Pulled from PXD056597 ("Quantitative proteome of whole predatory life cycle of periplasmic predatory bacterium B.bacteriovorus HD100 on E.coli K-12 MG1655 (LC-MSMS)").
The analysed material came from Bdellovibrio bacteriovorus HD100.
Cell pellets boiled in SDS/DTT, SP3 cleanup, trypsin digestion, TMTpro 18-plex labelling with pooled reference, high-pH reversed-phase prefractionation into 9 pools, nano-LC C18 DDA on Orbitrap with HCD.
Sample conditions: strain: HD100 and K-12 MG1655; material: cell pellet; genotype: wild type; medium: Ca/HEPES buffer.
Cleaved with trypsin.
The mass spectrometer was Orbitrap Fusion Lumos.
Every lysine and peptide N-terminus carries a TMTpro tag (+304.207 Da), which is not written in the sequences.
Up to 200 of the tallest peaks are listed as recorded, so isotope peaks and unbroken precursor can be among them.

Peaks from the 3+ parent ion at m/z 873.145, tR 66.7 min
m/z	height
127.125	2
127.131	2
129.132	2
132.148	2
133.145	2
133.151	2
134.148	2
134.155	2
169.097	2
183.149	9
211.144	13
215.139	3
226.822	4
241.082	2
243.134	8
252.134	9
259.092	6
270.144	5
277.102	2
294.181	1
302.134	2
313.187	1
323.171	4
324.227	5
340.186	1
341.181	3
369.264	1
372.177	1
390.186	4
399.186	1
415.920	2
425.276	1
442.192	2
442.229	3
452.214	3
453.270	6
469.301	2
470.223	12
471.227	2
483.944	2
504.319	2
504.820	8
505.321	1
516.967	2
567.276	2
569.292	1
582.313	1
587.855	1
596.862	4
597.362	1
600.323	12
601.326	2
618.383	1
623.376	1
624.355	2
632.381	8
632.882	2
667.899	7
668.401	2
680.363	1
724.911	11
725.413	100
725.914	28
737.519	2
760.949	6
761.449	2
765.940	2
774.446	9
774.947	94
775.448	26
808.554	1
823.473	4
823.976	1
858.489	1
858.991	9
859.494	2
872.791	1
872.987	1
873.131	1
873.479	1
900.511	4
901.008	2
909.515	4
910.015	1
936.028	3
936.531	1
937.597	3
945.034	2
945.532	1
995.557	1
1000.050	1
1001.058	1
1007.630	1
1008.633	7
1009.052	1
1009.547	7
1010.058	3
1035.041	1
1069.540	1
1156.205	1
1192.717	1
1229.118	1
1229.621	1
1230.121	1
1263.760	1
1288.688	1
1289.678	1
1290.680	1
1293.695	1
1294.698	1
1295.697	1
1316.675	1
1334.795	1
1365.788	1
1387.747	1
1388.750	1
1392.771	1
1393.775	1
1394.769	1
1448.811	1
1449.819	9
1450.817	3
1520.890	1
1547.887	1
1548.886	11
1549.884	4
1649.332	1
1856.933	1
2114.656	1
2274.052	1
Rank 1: KAEAPSAADVPATAEPIIEE, high
PTMs: only the fixed ones; Calculated mass: 2616.4144 Da; Share of listed intensity explained: 86%; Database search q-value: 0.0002; Organism: Bdellovibrio bacteriovorus; Stretches of unproven order: P5-S6, P16-I17
Explained peaks: 725.41 b9(2+) | 774.95 b10(2+) | 725.91 b9(2+) 13C | 775.45 b10(2+) 13C | 211.14 int PI | 600.32 y5 | 470.22 int PATAE | 1548.89 b10 | 1449.82 b9 | 183.15 int PI-CO | 858.99 b12(2+) | 252.13 int PAT-H2O | 504.82 b4(2+) | 632.38 b7(2+) | 243.13 int IE | 1009.55 b15(2+) | 667.90 b8(2+) | 1008.63 b4 | 259.09 y2-H2O | 453.27 int EPII | 270.14 int PAT | 324.23 int PII | 900.51 b13-H2O(2+) | 596.86 b6(2+) | 823.47 b11(2+) | 1549.88 b10 13C | 390.19 y3 | 909.52 b13(2+) | 936.03 b14-H2O(2+) | 215.14 int IE-CO | 341.18 int PATA | 937.60 b3 | 1450.82 b9 13C | 1010.06 b15(2+) 13C | 737.52 b1 | 859.49 b12(2+) 13C | 277.10 y2 | 469.30 b3(2+) | 765.94 b10-H2O(2+) | 127.13 reporter | 134.16 reporter | 302.13 int TAE | 129.13 reporter | 668.40 b8(2+) 13C | 901.01 b13-H2O(2+) 13C | 169.10 int AP | 601.33 y5 13C | 127.13 reporter | 134.15 reporter | 945.03 b14(2+) | 133.15 reporter | 632.88 b7(2+) 13C | 132.15 reporter | 133.15 reporter | 567.28 int PATAEP | 442.19 int PSAAD | 471.23 int PATAE 13C | 910.02 b13(2+) 13C | 505.32 b4(2+) 13C | 1334.80 b8 | 1263.76 b7 | 582.31 y5-H2O | 623.38 b7-H2O(2+) | 936.53 b14-H2O(2+) 13C | 1520.89 a10 | 587.86 b6-H2O(2+) | 372.18 y3-H2O | 808.55 b2 | 597.36 b6(2+) 13C | 823.98 b11(2+) 13C | 945.53 b14(2+) 13C | 1069.54 y10 | 1192.72 b6 | 340.19 int EPI | 399.19 int TAEP | 369.26 b1(2+)